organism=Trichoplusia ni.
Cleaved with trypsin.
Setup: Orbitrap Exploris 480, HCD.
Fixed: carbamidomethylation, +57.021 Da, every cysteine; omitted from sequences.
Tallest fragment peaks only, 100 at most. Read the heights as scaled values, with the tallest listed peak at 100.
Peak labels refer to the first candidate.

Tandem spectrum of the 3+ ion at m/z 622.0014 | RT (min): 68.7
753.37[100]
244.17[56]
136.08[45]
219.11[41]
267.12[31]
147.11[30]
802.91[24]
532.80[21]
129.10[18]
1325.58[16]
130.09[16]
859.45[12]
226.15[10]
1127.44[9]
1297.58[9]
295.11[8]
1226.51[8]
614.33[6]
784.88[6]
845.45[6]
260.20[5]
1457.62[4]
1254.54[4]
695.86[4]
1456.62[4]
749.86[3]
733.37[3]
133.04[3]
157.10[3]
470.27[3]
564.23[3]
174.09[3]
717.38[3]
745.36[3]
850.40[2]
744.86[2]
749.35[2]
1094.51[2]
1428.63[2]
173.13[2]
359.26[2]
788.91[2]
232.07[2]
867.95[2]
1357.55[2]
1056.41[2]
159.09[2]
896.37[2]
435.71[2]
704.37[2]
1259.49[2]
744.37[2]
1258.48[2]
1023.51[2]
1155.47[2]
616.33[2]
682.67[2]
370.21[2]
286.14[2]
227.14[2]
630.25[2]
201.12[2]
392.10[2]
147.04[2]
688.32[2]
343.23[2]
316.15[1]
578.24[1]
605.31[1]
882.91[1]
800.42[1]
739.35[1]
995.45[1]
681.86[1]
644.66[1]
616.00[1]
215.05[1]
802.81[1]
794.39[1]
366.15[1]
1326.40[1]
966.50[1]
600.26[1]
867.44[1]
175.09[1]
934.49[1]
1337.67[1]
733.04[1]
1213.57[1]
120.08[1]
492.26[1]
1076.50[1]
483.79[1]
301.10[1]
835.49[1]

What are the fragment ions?
147.11 y1 +K, 260.20 y2 +I, 359.26 y3 +V, 800.42 y6 +YYD, 370.21 b6^2+, 532.80 b9^2+ +LPD, 614.33 b10^2+ +Y, 695.86 b11^2+ +Y, 753.37 b12^2+ +D, 802.91 b13^2+ +V, 859.45 b14^2+ +I, 129.10 y1-18, 130.09 y1-17, 867.44 y14-17^2+, 835.49 b7-17, 744.37 b12-18^2+, 744.86 b12-17^2+, 794.39 b13-17^2+, 616.00 prec-18^3+, 616.33 prec-17^3+, 136.08 imm(Y), 745.36 b12-17^2+ M+1, 867.95 y14-17^2+ M+1

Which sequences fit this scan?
{"LPSRRELPDYYDVIK": 0.99}

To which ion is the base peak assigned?
m/z 753.37 represents b12^2+, namely the first 12 residues (LPSRRELPDYYD), charge 2+.

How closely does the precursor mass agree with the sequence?
We calculate m/z 622.0036, so the error is -3.6 ppm.

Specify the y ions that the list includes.
y1, y2, y3 and y6.

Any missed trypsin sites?
Missed sites: 2, after R4 and R5.